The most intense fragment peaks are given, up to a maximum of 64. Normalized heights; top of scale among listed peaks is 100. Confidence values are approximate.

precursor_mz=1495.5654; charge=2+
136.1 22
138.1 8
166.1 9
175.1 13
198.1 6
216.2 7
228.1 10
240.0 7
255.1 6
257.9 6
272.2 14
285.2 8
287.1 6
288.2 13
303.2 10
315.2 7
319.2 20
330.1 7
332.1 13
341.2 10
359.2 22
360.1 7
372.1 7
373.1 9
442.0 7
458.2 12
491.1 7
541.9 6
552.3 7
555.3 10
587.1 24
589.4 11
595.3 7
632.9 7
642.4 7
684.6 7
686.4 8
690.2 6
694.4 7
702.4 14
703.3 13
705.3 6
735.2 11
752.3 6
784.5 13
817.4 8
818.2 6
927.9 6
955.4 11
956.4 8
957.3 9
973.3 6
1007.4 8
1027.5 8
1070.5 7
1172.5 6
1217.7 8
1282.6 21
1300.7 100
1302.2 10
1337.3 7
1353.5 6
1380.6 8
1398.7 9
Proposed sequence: unassigned
Precursor neutral mass: 2989.116 Da

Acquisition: The sample was obtained from Mus musculus. Which instrument? Orbitrap Fusion Lumos. Fragment masses are of low resolution, good to about 0.5 m/z.